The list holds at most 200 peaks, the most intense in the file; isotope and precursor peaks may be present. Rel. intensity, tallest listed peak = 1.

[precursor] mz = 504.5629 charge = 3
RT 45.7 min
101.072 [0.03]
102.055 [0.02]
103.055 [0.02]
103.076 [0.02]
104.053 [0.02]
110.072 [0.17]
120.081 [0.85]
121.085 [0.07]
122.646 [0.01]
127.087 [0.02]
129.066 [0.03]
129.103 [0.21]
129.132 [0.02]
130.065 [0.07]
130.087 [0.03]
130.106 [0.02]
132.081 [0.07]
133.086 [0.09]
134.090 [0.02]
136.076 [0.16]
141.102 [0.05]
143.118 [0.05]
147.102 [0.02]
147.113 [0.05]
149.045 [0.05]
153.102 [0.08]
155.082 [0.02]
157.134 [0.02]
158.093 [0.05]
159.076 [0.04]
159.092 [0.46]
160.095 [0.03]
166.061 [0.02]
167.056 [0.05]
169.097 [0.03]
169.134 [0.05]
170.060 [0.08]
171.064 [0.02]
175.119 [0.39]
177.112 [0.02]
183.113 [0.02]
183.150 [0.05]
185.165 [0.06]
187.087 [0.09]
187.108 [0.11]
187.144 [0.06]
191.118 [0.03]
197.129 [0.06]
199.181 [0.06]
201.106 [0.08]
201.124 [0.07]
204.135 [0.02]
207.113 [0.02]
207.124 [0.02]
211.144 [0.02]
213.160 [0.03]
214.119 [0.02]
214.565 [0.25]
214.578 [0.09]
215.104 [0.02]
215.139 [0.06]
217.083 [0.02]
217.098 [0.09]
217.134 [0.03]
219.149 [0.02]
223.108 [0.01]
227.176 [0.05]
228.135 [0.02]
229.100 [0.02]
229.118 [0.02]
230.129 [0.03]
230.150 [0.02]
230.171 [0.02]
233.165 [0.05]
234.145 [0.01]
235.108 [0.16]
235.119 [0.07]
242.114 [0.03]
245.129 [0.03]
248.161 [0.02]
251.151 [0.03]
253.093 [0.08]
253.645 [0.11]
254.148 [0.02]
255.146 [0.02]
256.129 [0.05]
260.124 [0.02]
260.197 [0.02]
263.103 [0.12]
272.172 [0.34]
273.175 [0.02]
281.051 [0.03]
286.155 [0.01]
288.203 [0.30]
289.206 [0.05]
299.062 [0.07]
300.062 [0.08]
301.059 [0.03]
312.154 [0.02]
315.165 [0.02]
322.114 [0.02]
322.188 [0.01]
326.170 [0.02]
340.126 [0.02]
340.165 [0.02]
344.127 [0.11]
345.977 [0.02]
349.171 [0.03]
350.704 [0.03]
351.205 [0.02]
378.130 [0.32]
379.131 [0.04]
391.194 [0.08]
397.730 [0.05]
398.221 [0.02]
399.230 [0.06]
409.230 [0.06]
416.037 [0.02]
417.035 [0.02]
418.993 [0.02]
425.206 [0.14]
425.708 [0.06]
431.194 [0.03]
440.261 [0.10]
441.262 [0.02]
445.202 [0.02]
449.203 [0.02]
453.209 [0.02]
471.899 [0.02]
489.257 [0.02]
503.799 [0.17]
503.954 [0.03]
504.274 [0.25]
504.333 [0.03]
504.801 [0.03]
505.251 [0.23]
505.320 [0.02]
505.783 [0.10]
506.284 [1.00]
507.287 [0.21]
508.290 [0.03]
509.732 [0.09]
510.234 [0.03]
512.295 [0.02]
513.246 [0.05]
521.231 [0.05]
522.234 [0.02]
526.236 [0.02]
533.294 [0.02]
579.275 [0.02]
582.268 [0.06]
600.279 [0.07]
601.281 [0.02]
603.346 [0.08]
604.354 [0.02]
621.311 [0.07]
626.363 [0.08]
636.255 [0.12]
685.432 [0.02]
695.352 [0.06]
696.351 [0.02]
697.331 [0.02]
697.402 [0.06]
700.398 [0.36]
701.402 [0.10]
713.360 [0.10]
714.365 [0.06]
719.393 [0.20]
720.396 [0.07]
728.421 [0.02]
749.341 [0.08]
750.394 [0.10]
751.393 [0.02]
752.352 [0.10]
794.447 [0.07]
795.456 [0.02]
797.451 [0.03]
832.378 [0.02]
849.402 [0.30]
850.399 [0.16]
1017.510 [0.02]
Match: FDDVWPMDPHPR (prob. 99%)
Modified residues: none
Formula: C69H94N18O19S
Calculated monoisotopic mass: 1510.6663 Da
Explained intensity: 45%
Protein: HCLS1-associated protein X-1 (HAX1, O00165)
Location: 169-180
Observed mass: 1510.667 Da
Assigned peaks: immonium M (104.053), immonium H (110.072), immonium F (120.081), immonium F 13C (121.085), y1-17 (158.093), immonium W (159.092), immonium W 13C (160.095), y1 (175.119), int. DV-28 (187.108), int. PM-28 (201.106), int. PH-28 (207.124), int. DV (215.104), int. PM (229.100), a2 (235.108), int. PH (235.119), y4-17^2+ (245.129), y4^2+ (253.645), y4^2+ 13C (254.148), y2-17 (255.146), b2 (263.103), y2 (272.172), y2 13C (273.175), int. VW (286.155), int. PMD (344.127), b3 (378.130), b3 13C (379.131), y3 (409.230), y7^2+ (425.206), y7^2+ 13C (425.708), y4-17 (489.257), y4 (506.284), y4 13C (507.287), y4 13C2 (508.290), y8-17^2+ (509.732), y8-17^2+ 13C (510.234), y5 (621.311), y6 (752.352), y7-17 (832.378), y7 (849.402), y7 13C (850.399)

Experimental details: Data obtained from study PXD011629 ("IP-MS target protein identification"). Experimental condition: material: SDS-PAGE gel band of immunoprecipitate; treatment: immunoprecipitation with monoclonal antibody; extract: antibody pull-down, in-gel digest. Protein digestion was performed with trypsin. Fragmentation was done with HCD.